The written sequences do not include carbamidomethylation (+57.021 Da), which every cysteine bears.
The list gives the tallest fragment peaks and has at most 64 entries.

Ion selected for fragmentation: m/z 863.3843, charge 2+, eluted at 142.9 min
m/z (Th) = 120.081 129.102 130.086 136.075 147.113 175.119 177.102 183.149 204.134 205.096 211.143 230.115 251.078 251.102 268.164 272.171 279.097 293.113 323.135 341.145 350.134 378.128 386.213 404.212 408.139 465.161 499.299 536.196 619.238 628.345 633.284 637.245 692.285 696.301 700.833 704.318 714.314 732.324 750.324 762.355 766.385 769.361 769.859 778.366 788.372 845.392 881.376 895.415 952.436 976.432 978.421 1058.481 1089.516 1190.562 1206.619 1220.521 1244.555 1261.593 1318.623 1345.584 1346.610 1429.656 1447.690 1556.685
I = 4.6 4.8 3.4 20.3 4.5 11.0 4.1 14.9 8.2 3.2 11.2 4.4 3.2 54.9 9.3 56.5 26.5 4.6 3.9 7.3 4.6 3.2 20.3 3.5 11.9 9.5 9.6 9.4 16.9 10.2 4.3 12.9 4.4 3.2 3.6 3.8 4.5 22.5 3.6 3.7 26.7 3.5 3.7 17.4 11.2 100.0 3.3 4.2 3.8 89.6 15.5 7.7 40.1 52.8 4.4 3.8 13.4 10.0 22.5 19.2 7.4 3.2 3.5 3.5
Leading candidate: DYEGATLMGCELNPR
Match confidence: 99%
PTMs: only the fixed ones | Calculated monoisotopic mass: 1724.7498 Da | Precursor mass error: +2.5 ppm | Neutral mass: 1724.754 Da | Order not shown by the fragments: D1-Y2
Peak assignments:
175.119: y1
272.171: y2
386.213: y3
499.299: y4
628.345: y5
788.372: y6
845.392: y7
976.432: y8
1089.516: y9
1190.562: y10
1261.593: y11
1318.623: y12
279.097: b2
408.139: b3
465.161: b4
536.196: b5
637.245: b6
750.324: b7
881.376: b8
1429.656: y13-H2O
619.238: b6-H2O
732.324: b7-H2O
251.102: a2
230.115: internal GAT
293.113: internal YE
350.134: internal YEG
136.075: imm. Y

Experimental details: The material is from Homo sapiens. Sample conditions: material: peripheral blood mononuclear cell nuclear extract; treatment: none (nuclear proteome); extract: nuclear extract, FASP digest; method: label-free, SAX fractionation; fraction: SAX pH 6. The digestion used trypsin. For these spectra the fragmentation method was HCD.